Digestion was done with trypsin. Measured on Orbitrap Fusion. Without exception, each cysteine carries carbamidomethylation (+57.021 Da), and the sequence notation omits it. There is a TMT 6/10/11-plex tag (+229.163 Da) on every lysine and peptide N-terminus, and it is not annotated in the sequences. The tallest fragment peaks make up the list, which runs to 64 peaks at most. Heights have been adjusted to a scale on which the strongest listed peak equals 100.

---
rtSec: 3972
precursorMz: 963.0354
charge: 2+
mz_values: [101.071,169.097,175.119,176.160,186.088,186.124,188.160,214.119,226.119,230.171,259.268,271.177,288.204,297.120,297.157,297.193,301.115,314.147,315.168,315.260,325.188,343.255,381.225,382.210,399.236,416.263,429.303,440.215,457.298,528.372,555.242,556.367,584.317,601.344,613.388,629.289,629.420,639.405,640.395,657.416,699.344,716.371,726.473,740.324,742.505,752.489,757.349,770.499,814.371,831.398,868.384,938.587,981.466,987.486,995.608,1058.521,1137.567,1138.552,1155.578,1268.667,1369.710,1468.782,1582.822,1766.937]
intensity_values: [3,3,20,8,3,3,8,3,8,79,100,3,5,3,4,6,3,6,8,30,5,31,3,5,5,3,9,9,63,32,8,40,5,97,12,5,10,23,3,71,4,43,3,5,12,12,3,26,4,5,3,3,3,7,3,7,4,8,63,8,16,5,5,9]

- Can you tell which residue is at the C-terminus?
  R, arginine.

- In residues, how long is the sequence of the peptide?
  The peptide has 16 residues.

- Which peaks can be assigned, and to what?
  101.071 Imm-Q
169.097 int. PA
175.119 y1+
186.088 int. GQ
186.124 int. NV-CO
214.119 int. NV
226.119 int. PAG
230.171 tag ion
271.177 y2-NH3+
288.204 y2+
297.157 int. NVT-H2O
301.115 int. DGQ
314.147 int. GQQ
315.168 int. NVT
315.260 a1+
325.188 int. PAGV
343.255 b1+
399.236 y3-NH3+
416.263 y3+
429.303 a2+
440.215 int. PAGVD
457.298 b2+
528.372 a3+
555.242 int. PAGVDD
556.367 b3+
584.317 y5-NH3+
601.344 y5+
629.420 a4+
639.405 b4-H2O+
657.416 b4+
699.344 y6-NH3+
716.371 y6+
742.505 a5+
752.489 b5-H2O+
770.499 b5+
814.371 y7-NH3+
831.398 y7+
938.587 b7+
987.486 y9+
995.608 b8+
1058.521 y10+
1137.567 y11-H2O+
1138.552 y11-NH3+
1155.578 y11+
1268.667 y12+
1369.710 y13+
1468.782 y14+
1582.822 y15+

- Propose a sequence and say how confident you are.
  INVTIPAGVDDGQQLR (prob. 0.99)

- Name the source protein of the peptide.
  Chaperone protein DnaJ (dnaJ, P17631), residues 217 to 232.

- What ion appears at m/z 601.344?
  Identity of m/z 601.344: y5+ - the last 5 residues (GQQLR), charge 1+.

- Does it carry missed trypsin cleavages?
  The peptide contains none.